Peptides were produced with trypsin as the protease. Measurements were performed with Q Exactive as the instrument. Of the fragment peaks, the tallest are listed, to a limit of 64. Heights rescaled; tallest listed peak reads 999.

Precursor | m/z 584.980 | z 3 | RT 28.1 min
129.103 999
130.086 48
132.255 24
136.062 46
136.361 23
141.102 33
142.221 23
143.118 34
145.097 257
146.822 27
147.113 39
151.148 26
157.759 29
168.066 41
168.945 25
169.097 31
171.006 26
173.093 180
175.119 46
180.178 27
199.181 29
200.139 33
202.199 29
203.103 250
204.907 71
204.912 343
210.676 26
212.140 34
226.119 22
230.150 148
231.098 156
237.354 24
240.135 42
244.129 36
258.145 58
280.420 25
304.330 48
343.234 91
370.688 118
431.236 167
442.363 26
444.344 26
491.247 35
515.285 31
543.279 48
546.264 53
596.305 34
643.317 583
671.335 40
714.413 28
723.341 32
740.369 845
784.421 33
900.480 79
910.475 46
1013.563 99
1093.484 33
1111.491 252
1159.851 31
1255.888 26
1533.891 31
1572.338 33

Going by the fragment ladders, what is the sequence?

Precursor: m/z 584.980; charge: 3+; neutral mass: 1751.918 Da.

y series, read from the C-terminus, beginning at water plus a proton (19.018):
y1 175.119: +156.101 = R
y3 431.236: +256.117 = perhaps Q + Q
y4 546.264: +115.028 = D
y5 643.317: +97.053 = P
y6 740.369: +97.052 = P
y8 910.475: +170.106 = a gap, perhaps A + V, or G + L/I
Step from the last y ion to MH+: 842.45 = a gap, not read here

b ladder from the N-terminus, baseline proton = 1.007:
b2 230.150: +229.143 = a gap, perhaps K + T
b3 343.234: +113.084 = L/I
b(n) 714.413: +371.179 = a gap, not read here
b(n) 900.480: +186.067 = a gap, perhaps W, or A + D, or E + G
b(n) 1013.563: +113.083 = L/I

Given the precursor mass, the b ion at 714.413 and the y ion at 910.475 break bonds that are 129.04 apart: E
Given the precursor mass, the b ion at 900.480 and the y ion at 910.475 break bonds that are 57.02 apart: G

So far the sequence reads <gap 229.143>L<gap 371.179>EGLPPD<gap 256.117>R, with masses in place of the unread parts. L stands for leucine or isoleucine, which have the same mass.

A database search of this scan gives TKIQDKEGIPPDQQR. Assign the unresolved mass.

229.143 = TK (calculated 229.143)
371.179 = QDK (calculated 371.180)
256.117 = QQ (calculated 256.117)
Its calculated mass is 1751.917 Da, and the precursor gives 1751.918.

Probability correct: 0.99
Identified fragments: y1 175.12, b2-H2O 212.14, b2 230.15, b3 343.23, y6²⁺ 370.69, y3 431.24, y4 546.26, y5 643.32, b6 714.41, y6-NH3 723.34, y6 740.37, b8 900.48, y8 910.48, b9 1013.56